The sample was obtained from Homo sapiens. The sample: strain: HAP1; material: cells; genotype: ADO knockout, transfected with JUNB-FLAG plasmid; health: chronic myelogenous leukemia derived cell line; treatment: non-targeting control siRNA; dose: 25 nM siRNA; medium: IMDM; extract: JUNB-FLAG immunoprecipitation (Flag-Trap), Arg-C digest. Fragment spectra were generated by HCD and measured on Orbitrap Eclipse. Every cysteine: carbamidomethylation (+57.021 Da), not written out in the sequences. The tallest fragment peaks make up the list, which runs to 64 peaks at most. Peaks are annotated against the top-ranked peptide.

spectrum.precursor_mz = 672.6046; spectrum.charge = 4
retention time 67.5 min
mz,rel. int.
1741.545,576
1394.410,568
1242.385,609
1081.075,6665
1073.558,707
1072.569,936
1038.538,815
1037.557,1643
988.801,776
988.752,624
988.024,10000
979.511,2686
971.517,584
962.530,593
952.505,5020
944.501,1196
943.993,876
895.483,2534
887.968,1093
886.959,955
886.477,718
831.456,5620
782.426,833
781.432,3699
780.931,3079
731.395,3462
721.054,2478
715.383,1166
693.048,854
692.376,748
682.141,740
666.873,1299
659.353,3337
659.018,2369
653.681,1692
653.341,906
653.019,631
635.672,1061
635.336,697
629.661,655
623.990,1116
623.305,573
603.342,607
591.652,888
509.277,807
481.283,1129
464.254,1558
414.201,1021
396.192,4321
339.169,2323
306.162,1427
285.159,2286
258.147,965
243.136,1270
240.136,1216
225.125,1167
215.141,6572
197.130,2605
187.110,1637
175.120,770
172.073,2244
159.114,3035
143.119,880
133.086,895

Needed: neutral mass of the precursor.
The expression (m/z − 1.00728) × 4 evaluates to 2686.389 Da.

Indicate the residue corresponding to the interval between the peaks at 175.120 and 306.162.
The gap comes to 131.042. The residue that fits is methionine (M), residue mass 131.040.

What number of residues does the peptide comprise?
It has 23 residues.

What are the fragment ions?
{"175.120": "y1", "306.162": "y2", "666.873": "y10²⁺", "731.395": "y11²⁺", "780.931": "y12²⁺", "831.456": "y13²⁺", "895.483": "y14²⁺", "952.505": "y15²⁺", "635.336": "y15³⁺", "988.024": "y16²⁺", "659.018": "y16³⁺", "1037.557": "y17²⁺", "1081.075": "y18²⁺", "721.054": "y18³⁺", "243.136": "b2", "414.201": "b4", "886.477": "y14-H2O²⁺", "886.959": "y14-NH3²⁺", "943.993": "y15-NH3²⁺", "979.511": "y16-NH3²⁺", "1072.569": "y18-NH3²⁺", "225.125": "b2-H2O", "339.169": "b3-H2O", "396.192": "b4-H2O", "509.277": "b5-H2O", "215.141": "a2", "159.114": "SV-CO internal", "172.073": "NG internal", "187.110": "SV internal", "240.136": "GIS-H2O internal", "258.147": "GIS internal", "285.159": "ING internal", "635.672": "y15³⁺ isotope", "659.353": "y16³⁺ isotope", "781.432": "y12²⁺ isotope", "944.501": "y15-NH3²⁺ isotope"}

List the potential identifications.
1. EINGISVANQTVEQLQKMLREMR: 0.99

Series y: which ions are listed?
y1, y2, y10, y11, y12, y13, y14, y15, y16, y17 and y18.

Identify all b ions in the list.
b2 and b4.

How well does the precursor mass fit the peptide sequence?
Compared with the calculated m/z (672.6046), the error amounts to -0.1 ppm.